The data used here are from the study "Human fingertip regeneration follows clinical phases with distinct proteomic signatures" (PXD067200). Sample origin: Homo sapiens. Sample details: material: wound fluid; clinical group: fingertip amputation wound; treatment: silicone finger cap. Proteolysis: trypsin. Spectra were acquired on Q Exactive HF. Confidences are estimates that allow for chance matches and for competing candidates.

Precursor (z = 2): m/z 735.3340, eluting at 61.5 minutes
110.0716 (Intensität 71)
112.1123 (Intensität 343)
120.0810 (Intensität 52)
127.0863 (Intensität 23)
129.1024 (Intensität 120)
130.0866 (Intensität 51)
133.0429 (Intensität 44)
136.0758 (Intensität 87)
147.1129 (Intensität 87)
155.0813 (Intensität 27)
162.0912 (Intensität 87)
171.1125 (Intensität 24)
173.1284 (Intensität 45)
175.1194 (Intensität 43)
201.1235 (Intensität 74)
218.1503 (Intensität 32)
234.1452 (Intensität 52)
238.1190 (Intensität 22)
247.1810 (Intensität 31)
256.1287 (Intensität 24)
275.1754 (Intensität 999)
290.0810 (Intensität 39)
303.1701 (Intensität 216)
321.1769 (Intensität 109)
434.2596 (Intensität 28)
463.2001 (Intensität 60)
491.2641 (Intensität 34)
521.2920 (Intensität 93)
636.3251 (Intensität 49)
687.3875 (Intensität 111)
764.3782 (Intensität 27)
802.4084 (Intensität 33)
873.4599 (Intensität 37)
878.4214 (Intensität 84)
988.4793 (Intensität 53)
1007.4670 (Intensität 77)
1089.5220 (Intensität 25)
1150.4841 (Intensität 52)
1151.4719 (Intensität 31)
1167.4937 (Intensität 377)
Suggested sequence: [+26.0157]-YIC[+57.0215]ENQDSISSK
Confidence: fair, 75%
Measured neutral mass: 1468.653 Da
Assigned peaks:
* 129.1024 = y1-H2O
* 130.0866 = y1-NH3
* 133.0429 = imm C(cam)
* 136.0758 = imm Y
* 147.1129 = y1
* 162.0912 = a1
* 173.1284 = int. SI-CO
* 201.1235 = int. SI
* 234.1452 = y2
* 275.1754 = a2
* 290.0810 = int. C[+57.0215]E
* 303.1701 = b2
* 321.1769 = y3
* 434.2596 = y4
* 463.2001 = b3
* 521.2920 = y5
* 636.3251 = y6
* 764.3782 = y7
* 878.4214 = y8
* 1007.4670 = y9
* 1167.4937 = y10